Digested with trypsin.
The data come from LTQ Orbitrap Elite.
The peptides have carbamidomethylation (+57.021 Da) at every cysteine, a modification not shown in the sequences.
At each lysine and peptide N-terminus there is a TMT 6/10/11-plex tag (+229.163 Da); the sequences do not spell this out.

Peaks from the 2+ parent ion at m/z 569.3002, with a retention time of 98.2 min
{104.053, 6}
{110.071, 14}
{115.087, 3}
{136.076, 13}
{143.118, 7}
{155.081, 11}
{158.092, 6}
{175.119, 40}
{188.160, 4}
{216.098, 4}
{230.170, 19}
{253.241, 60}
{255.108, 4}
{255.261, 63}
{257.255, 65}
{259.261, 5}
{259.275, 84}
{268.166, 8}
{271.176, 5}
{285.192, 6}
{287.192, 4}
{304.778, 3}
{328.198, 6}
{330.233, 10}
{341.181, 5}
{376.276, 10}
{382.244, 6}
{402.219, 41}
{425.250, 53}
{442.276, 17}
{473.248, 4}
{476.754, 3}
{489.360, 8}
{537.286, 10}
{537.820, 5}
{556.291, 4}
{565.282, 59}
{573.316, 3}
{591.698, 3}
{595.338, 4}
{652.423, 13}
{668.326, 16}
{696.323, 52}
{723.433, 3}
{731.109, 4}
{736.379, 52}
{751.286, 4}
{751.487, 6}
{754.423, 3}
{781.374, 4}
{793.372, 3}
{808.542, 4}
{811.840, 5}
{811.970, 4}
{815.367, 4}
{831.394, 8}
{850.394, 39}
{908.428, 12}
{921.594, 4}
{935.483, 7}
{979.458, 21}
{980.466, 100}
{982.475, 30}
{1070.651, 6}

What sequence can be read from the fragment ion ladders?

The neutral mass calculated from the precursor m/z 569.3002 and charge 2+ is 1136.586 Da.

Series: y; read from: C-terminus; start: water plus a proton (19.018):
y1 175.119: +156.101 = R
y? 442.276: +267.157 = residues not identified by this step
y? 573.316: +131.040 = M
y? 736.379: +163.063 = Y
Whole peptide (MH+) minus the last y ion: 401.21 = possibly D + G, after taking off the terminal +229.16 (order not shown)

The b series is read from the N-terminus and starts from a proton (1.007):
b1 287.192: +286.185 = G with the terminal +229.16
b2 402.219: +115.027 = D
b3 565.282: +163.063 = Y
b4 696.323: +131.041 = M
b5 793.372: +97.049 = P
b6 850.394: +57.022 = G
Step from the final b ion to the whole peptide (MH+ - H2O): 269.19 = possibly L/I + R (order not shown)

Between the cleavages of b 850.394 and y 175.119, by the precursor mass: 113.09 = L/I

The spectrum is assigned to GDYMPGLR, calculated mass 1136.585 Da. The mass differences alone cannot distinguish L from I.

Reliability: 99%
Assignments: 565.282 (b3); 425.250 (y4-17); 736.379 (y6); 696.323 (b4); 402.219 (b2); 175.119 (y1); 850.394 (b6); 230.170 (whole tag); 442.276 (y4); 668.326 (a4); 136.076 (imm(Y)); 537.286 (a3); 268.166 (internal PGL); 104.053 (imm(M)); 328.198 (y3-17); 158.092 (y1-17); 271.176 (y2-17); 556.291 (y5-17); 287.192 (b1); 793.372 (b5); 573.316 (y5)